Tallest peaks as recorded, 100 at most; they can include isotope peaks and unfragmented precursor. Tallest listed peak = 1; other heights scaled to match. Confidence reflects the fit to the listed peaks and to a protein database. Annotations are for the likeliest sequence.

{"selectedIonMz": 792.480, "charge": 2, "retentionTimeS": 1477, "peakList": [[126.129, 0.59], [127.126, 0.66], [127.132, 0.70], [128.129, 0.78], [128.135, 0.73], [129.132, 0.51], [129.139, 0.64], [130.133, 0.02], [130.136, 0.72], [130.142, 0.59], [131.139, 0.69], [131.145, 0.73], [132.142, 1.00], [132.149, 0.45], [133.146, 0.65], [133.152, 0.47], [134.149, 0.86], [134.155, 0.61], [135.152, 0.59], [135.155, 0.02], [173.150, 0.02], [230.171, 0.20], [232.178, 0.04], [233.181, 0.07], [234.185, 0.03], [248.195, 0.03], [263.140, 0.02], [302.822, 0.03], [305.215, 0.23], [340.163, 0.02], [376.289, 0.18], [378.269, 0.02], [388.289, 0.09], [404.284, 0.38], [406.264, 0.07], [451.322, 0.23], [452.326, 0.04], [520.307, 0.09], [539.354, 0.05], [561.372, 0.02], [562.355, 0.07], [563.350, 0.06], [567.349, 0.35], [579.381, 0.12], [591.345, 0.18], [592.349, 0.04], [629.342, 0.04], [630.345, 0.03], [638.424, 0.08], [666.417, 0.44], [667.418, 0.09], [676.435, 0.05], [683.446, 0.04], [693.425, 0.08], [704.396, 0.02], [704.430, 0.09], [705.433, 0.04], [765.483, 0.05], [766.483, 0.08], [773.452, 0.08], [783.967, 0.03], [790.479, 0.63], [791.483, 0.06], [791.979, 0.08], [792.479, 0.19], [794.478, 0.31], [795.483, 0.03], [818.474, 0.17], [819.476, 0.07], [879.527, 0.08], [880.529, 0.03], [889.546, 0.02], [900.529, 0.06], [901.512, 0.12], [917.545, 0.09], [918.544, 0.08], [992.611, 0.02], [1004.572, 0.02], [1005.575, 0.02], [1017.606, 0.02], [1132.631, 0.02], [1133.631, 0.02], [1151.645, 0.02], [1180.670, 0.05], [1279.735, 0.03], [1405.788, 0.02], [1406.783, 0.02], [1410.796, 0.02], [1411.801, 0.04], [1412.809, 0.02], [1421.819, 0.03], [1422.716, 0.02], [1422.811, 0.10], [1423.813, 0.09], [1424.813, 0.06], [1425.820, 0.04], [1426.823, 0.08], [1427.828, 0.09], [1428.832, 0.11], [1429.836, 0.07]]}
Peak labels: 126.129 -> reporter ion; 127.126 -> reporter ion; 127.132 -> reporter ion; 128.129 -> reporter ion; 128.135 -> reporter ion; 129.132 -> reporter ion; 129.139 -> reporter ion; 130.133 -> reporter ion; 130.136 -> reporter ion; 130.142 -> reporter ion; 131.139 -> reporter ion; 131.145 -> reporter ion; 132.142 -> reporter ion; 132.149 -> reporter ion; 133.146 -> reporter ion; 133.152 -> reporter ion; 134.149 -> reporter ion; 134.155 -> reporter ion; 135.152 -> reporter ion; 135.155 -> reporter ion; 263.140 -> internal-YV; 305.215 -> intact tag; 340.163 -> internal-QPN; 376.289 -> a1; 404.284 -> b1; 451.322 -> y1; 452.326 -> y1 isotope; 539.354 -> a2; 561.372 -> y2-H2O; 562.355 -> y2-NH3; 567.349 -> b2; 579.381 -> y2; 638.424 -> a3; 666.417 -> b3; 667.418 -> b3 isotope; 693.425 -> y3; 766.483 -> a4; 773.452 -> y4-NH3; 783.967 -> parent-NH3²⁺; 790.479 -> y4; 791.483 -> y4 isotope; 792.479 -> parent²⁺; 794.478 -> b4; 795.483 -> b4 isotope; 901.512 -> y5-NH3; 1005.575 -> b6; 1017.606 -> y6; 1180.670 -> y7
Possible identities:
1. [+304.2071]-VYVQPNQK[+304.2071] 0.99
PTMs: a TMTpro tag on the N-terminus and a TMTpro tag on K8
Bond coverage: 7 of 7
Protein's organism: Mus musculus
Order not fixed by the main ion series: none
Likely interfering peptide: [+304.2071]-TNALNVSQK[+304.2071] [z=2] - 520.307 -> b2; 591.345 -> b3; 704.430 -> b4; 765.483 -> y4; 818.474 -> b5; 879.527 -> y5; 917.545 -> b6; 992.611 -> y6; 1004.572 -> b7; 1132.631 -> b8

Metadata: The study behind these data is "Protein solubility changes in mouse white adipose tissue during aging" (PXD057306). Organism(s): Mus musculus. Digestion: trypsin. Measured on Q Exactive HF (HCD).